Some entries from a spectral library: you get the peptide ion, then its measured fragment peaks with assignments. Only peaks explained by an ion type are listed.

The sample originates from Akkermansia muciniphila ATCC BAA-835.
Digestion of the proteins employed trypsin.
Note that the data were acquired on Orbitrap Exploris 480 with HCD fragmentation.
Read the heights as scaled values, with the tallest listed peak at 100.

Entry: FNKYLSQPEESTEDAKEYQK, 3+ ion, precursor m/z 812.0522
101.07 / 11 [imm(Q)]
120.08 / 36 [imm(F)]
129.10 / 65 [y1-H2O]
130.09 / 7 [y1-NH3]
136.08 / 8 [imm(Y)]
147.11 / 15 [y1]
199.11 / 7 [internal PE-CO]
216.10 / 13 [internal SQ]
226.12 / 16 [internal QP]
227.10 / 17 [internal PE]
243.14 / 10 [internal NK]
245.09 / 7 [b2-NH3]
249.16 / 8 [internal YL-CO]
258.14 / 7 [y2-NH3]
262.12 / 21 [b2]
275.17 / 7 [y2]
277.15 / 9 [internal YL]
356.14 / 22 [internal PEE]
373.19 / 12 [b3-NH3]
383.71 / 7 [y6^2+]
390.21 / 16 [b3]
438.23 / 15 [y3]
441.22 / 8 [b7^2+]
443.17 / 6 [internal PEES]
535.27 / 8 [b4-H2O]
553.28 / 33 [b4]
556.27 / 9 [y9^2+]
567.28 / 17 [y4]
599.78 / 11 [y10^2+]
664.31 / 13 [y11^2+]
666.36 / 25 [b5]
695.38 / 11 [y5]
725.01 / 17 [y18^3+]
725.35 / 26 [y18^3+ iso1]
753.39 / 9 [b6]
766.41 / 18 [y6]
777.35 / 100 [b13^2+]
832.38 / 6 [y14-H2O^2+]
832.87 / 17 [y14-NH3^2+]
863.44 / 8 [b7-H2O]
864.43 / 15 [b7-NH3]
881.45 / 52 [b7]
884.90 / 26 [y15^2+]
941.44 / 24 [y16^2+]
1010.48 / 21 [y8]
1014.45 / 8 [y17-NH3^2+]
1022.98 / 30 [y17^2+]
1111.53 / 17 [y9]
1198.56 / 27 [y10]
1327.61 / 16 [y11]
Probability: 99%